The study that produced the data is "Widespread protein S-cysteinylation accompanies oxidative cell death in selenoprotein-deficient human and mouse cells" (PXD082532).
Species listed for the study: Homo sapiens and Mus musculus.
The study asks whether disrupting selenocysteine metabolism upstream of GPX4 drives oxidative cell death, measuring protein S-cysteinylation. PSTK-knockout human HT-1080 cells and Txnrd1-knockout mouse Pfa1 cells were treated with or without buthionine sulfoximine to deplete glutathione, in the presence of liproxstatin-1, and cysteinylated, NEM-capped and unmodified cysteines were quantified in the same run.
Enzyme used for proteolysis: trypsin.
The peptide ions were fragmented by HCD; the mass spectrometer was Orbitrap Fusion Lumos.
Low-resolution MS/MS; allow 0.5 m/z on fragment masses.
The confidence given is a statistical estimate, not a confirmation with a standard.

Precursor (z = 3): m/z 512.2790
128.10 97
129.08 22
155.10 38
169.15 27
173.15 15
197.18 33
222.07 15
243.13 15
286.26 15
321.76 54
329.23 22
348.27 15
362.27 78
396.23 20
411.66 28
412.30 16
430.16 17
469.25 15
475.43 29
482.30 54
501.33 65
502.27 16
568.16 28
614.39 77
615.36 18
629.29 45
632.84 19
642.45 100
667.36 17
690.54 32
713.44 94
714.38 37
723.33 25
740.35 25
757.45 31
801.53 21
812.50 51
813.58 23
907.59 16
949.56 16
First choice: (ac)-LDDTVHVVIATPGR
Assignment confidence: 85%
Close rivals: another sequence or form - 15%
Mods: acetylation on the N-terminus; Formula: C67H111N19O22; Monoisotopic mass: 1533.8151 Da; Mass error: +0.0 ppm; Intensity explained: 57%; Observed mass: 1533.815 Da; Residues the ladder does not order: D3-V5, P12-R14
Peak labels:
128.10 97 a1
129.08 22 none
155.10 38 none
169.15 27 none
173.15 15 none
197.18 33 none
222.07 15 none
243.13 15 a2
286.26 15 none
321.76 54 none
329.23 22 y3
348.27 15 y7-H2O^2+
362.27 78 b6^2+
396.23 20 none
411.66 28 b7^2+
412.30 16 none
430.16 17 y4
469.25 15 b4-H2O
475.43 29 y9^2+
482.30 54 none
501.33 65 y5
502.27 16 y5 iso1
568.16 28 none
614.39 77 y6
615.36 18 y6 iso1
629.29 45 none
632.84 19 y12^2+
642.45 100 none
667.36 17 none
690.54 32 y13^2+
713.44 94 y7
714.38 37 y7 iso1
723.33 25 b6
740.35 25 none
757.45 31 none
801.53 21 none
812.50 51 y8
813.58 23 y8 iso1
907.59 16 none
949.56 16 y9